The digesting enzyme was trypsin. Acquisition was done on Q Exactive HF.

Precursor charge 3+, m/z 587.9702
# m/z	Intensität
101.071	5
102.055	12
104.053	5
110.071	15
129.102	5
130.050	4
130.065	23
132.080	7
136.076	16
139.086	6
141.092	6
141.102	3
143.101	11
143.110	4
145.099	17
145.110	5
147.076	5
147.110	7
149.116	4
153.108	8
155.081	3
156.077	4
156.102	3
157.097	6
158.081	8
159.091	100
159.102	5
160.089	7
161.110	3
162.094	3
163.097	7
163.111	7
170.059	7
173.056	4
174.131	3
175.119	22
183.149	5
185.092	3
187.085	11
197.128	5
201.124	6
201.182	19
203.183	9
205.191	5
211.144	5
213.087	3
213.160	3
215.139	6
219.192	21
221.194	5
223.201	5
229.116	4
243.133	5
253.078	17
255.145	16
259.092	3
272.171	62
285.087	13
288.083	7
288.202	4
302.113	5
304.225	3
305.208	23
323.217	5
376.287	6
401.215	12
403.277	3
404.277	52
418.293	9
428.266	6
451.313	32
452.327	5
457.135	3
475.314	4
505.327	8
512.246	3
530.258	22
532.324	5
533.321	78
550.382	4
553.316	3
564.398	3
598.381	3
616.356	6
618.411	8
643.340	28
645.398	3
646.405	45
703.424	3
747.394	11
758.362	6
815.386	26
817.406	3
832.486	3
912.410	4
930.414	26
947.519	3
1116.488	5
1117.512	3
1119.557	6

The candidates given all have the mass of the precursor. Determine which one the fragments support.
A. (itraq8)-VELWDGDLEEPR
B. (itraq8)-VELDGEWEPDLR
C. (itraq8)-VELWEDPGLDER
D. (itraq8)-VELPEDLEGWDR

Option: A; peptide: (itraq8)-VELWDGDLEEPR. b and y ion matches: 15 for A, 6 for B, 7 for C and 5 for D.

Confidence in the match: very high, 99%
Fragment ions: imm W at 159.091, b2 at 533.321, y2 at 272.171, b1 at 404.277, b3 at 646.405, y5 at 643.340, y7 at 815.386, y8 at 930.414, y1 at 175.119, y4 at 530.258, y2-NH3 at 255.145, y3 at 401.215, imm E at 102.055, a3 at 618.411, a2 at 505.327, int. DGD at 288.083, a1 at 376.287, y6 at 758.362, b7 at 1119.557, int. EL-CO at 215.139, int. DL-CO at 201.124, int. WD at 302.113, int. EL at 243.133, y9 at 1116.488, int. DL at 229.116, int. DG at 173.056, y8-H2O at 912.410, int. EE at 259.092, b5 at 947.519, y4-H2O at 512.246, b4 at 832.486